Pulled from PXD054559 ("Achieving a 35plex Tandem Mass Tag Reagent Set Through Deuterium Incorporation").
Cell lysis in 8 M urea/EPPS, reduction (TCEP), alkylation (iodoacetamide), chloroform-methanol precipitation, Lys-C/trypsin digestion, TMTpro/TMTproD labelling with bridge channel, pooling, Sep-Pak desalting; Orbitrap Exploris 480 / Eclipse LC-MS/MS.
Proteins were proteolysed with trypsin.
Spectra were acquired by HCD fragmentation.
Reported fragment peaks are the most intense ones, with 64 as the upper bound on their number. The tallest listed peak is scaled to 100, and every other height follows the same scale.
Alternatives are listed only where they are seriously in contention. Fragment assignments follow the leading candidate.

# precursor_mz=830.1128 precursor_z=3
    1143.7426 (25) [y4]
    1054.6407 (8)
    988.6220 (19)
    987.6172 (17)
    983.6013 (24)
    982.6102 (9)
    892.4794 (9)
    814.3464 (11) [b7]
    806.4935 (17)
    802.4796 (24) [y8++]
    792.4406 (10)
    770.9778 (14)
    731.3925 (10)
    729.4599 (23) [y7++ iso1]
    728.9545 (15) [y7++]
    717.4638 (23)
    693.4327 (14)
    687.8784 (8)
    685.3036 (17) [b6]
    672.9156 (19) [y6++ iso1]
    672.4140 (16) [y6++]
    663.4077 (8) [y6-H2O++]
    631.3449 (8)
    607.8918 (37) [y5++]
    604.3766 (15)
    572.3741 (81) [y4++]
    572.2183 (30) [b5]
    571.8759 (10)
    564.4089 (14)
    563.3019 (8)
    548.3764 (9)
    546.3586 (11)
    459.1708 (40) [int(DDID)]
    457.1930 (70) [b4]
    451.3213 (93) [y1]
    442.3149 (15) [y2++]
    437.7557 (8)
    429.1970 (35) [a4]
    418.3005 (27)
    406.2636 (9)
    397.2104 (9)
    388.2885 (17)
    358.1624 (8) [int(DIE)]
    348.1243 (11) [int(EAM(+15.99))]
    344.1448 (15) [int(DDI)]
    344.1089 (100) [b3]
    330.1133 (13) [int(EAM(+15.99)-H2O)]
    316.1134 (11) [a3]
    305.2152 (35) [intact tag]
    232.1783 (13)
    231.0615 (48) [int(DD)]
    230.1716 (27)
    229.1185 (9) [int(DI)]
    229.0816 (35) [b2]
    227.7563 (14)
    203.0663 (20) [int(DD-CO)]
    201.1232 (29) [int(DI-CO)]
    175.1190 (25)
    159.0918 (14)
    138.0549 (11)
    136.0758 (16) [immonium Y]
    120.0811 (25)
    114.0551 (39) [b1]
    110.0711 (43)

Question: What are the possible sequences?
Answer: (+42.01)-ADDIDIEAM(+15.99)LEAPYK(+304.21)K(+304.21)
Estimated probability: 99%

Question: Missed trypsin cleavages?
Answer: 1, C-terminal to K15.